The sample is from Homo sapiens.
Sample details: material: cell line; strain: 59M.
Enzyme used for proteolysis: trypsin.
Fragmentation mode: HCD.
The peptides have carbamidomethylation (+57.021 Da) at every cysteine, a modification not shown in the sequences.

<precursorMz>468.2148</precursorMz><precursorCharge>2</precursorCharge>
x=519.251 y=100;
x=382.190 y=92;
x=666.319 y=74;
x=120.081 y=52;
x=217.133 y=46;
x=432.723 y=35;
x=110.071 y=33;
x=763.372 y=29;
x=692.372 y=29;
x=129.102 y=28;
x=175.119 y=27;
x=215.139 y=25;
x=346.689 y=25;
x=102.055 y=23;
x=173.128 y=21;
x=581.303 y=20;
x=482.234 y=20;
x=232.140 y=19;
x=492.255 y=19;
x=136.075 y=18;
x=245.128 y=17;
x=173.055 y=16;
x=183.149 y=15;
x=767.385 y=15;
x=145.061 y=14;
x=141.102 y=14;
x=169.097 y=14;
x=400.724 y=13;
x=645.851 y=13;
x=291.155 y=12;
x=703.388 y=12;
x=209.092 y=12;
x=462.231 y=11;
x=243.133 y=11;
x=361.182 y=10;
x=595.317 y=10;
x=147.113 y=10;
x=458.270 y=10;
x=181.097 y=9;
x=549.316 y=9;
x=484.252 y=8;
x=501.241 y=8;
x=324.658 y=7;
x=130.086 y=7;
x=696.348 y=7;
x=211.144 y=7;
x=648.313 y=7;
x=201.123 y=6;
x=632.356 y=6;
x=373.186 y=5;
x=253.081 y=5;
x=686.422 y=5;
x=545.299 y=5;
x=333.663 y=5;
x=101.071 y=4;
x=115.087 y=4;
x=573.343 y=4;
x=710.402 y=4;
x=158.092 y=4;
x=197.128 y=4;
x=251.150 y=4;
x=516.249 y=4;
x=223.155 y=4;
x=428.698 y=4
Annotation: y1 at 175.119, y2 at 232.140, y3 at 361.182, y4 at 462.231, y5 at 519.251, y6 at 666.319, y6++ at 333.663, y7 at 763.372, y7++ at 382.190, b1 at 173.055, y1-NH3 at 158.092, y5-H2O at 501.241, y6-H2O at 648.313, y6-H2O++ at 324.658, y7-H2O++ at 373.186, a1 at 145.061, int. PF-CO at 217.133, int. PF at 245.128, Imm-E at 102.055, Imm-F at 120.081
Best hit: (carb)-EPFGTEGR, 0.99
Elemental formula: C39H58N12O15
Monoisotopic mass: 934.4145 Da
Share of listed intensity explained: 51%
Bond coverage: 7 of 7
Protein: Glucose-6-phosphate 1-dehydrogenase (G6PD, P11413)
Position in protein: 239-246
Observed mass: 934.415 Da
Residues whose order the peaks leave open: none